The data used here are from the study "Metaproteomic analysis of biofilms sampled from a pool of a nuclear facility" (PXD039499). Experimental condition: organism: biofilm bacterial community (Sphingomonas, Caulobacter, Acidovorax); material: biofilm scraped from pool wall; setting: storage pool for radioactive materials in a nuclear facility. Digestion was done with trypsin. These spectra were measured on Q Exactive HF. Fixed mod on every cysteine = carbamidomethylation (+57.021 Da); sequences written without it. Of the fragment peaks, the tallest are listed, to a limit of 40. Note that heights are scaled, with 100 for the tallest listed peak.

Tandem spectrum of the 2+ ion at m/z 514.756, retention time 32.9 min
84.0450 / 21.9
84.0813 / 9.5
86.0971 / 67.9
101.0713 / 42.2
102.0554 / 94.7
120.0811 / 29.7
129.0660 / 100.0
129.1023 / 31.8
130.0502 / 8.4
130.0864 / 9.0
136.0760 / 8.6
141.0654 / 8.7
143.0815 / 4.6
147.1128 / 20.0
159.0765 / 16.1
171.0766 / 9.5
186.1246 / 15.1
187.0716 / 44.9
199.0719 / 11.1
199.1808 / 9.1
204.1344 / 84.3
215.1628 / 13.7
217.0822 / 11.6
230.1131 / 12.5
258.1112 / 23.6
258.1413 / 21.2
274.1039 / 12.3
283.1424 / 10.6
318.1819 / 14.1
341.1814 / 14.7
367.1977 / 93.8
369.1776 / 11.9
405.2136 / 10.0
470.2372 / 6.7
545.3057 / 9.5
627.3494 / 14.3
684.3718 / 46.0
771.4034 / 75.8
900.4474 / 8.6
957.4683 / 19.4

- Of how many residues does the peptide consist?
  Length: 10 residues.

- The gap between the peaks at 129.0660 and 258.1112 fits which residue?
  A difference of 129.0452 is observed; it matches glutamate (E), residue mass 129.0426.

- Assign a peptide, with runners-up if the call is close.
  AGESGLFYGK - 99%

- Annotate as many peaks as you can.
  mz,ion
147.1128,y1
204.1344,y2
367.1977,y3
627.3494,y5
684.3718,y6
771.4034,y7
900.4474,y8
957.4683,y9
129.0660,b2
258.1112,b3
129.1023,y1-H2O
130.0864,y1-NH3
186.1246,y2-H2O
470.2372,y9-H2O(2+)
101.0713,a2
230.1131,a3
159.0765,int. GE-CO
187.0716,int. GE
199.0719,int. ES-H2O
217.0822,int. ES
274.1039,int. GES
318.1819,int. GLF
405.2136,int. SGLF
84.0450,E-H2O immonium
84.0813,K-NH3 immonium
86.0971,L/I immonium
102.0554,E immonium
120.0811,F immonium
136.0760,Y immonium

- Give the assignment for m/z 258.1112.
  The signal at m/z 258.1112 corresponds to b3, namely the first 3 residues (AGE), charge 1+.

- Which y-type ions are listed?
  y1, y2, y3, y5, y6, y7, y8 and y9.

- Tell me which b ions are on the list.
  b2 and b3.